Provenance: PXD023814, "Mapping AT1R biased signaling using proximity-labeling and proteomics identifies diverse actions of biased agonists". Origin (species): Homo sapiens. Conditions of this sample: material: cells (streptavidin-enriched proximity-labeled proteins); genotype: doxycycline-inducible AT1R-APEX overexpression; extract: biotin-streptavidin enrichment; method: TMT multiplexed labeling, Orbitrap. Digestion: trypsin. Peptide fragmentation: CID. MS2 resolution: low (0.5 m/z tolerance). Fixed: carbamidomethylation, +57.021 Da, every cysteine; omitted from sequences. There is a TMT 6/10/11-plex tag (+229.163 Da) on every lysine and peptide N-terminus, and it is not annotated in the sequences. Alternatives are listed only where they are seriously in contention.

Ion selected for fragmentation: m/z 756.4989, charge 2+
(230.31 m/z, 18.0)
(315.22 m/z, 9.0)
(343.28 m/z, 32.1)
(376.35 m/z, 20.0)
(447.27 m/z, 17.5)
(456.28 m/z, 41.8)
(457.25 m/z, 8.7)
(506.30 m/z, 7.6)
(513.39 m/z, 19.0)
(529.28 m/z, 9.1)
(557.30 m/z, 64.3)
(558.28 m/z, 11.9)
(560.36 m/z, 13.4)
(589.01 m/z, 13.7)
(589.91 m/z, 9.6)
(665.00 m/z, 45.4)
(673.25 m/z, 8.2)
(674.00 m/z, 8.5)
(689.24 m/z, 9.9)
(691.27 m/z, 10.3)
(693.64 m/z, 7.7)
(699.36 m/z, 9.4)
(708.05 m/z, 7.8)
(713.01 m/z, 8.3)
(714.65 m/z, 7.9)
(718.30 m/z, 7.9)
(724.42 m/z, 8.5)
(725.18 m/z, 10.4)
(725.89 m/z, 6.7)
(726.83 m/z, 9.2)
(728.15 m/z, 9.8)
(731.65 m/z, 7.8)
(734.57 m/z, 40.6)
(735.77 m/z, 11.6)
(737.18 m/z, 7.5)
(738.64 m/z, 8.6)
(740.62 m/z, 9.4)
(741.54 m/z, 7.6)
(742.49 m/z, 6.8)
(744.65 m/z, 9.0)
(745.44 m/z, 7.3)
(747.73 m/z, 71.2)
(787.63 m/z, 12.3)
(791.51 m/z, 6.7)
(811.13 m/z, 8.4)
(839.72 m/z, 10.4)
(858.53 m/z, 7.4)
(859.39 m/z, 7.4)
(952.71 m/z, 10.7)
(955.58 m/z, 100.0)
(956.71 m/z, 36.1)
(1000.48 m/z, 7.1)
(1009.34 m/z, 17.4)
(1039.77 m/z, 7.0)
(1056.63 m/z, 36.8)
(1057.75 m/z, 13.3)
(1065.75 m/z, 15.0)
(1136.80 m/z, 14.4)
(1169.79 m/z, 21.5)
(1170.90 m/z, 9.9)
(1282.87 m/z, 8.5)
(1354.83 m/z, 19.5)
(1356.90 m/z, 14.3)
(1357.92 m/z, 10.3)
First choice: LLTPANLLAK - 0.99
Formula: C65[13C]8H128N14[15N]2O17
Explained intensity: 57%
Cleavages seen: 9 of 9
Source protein: RuvB-like 1 (RUVBL1, Q9Y265)
Protein positions: 409-418
Species: Homo sapiens
Residues whose order the peaks leave open: none
Matched peaks:
m/z 315.22: a1+
m/z 343.28: b1+
m/z 376.35: y1+
m/z 447.27: y2+
m/z 456.28: b2+
m/z 457.25: b2+ M+1
m/z 529.28: a3+ or y8++
m/z 557.30: b3+
m/z 558.28: b3+ M+1
m/z 560.36: y3+
m/z 673.25: y4+
m/z 747.73: prec-H2O++
m/z 787.63: y5+
m/z 839.72: b6+
m/z 858.53: y6+
m/z 952.71: b7+
m/z 955.58: y7+
m/z 956.71: y7+ M+1
m/z 1039.77: y8-NH3+
m/z 1056.63: y8+
m/z 1057.75: y8+ M+1
m/z 1065.75: b8+
m/z 1136.80: b9+
m/z 1169.79: y9+
m/z 1170.90: y9+ M+1